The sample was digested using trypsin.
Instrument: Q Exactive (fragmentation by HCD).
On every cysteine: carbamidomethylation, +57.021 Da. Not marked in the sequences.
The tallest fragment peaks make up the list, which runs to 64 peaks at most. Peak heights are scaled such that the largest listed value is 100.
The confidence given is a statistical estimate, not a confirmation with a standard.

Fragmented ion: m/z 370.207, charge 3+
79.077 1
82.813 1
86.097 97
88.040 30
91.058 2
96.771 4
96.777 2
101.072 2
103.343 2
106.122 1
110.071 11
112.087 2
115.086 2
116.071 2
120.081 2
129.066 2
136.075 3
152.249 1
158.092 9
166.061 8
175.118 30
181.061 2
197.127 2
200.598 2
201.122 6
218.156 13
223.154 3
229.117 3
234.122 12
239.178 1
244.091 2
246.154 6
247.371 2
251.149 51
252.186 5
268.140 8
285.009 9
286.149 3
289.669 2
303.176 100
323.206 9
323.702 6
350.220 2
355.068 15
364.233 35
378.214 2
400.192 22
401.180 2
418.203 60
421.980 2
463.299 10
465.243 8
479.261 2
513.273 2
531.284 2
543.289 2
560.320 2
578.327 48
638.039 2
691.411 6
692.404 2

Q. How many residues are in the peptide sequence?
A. Residues: 10.

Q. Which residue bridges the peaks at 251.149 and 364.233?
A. Gap: 113.084 | Match: leucine or isoleucine (L/I) | Residue mass: 113.084

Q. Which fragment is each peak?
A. y1+ (175.118) | y2+ (246.154) | y3+ (303.176) | y4+ (418.203) | y5+ (531.284) | b2+ (251.149) | b3+ (364.233) | b4+ (463.299) | b5+ (578.327) | b5++ (289.669) | b6+ (691.411) | y1-NH3+ (158.092) | y3-NH3+ (286.149) | y4-H2O+ (400.192) | y4-NH3+ (401.180) | y4-H2O++ (200.598) | y5-H2O+ (513.273) | b5-H2O+ (560.320) | a2+ (223.154) | int. GA-CO (101.072) | int. GA (129.066) | int. DL-CO (201.122) | int. DL (229.117) | int. DGA (244.091) | int. HLVD (465.243) | Imm-L/I (86.097) | Imm-D (88.040) | Imm-H (110.071) | Imm-R-NH3 (112.087)

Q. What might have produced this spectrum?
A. LHLVDLDGAR
Certainty: very strong, 99%

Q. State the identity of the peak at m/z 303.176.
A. The annotation at m/z 303.176 is y3+, which stands for the last 3 residues (GAR), charge 1+.

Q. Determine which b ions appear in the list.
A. b2, b3, b4, b5 and b6.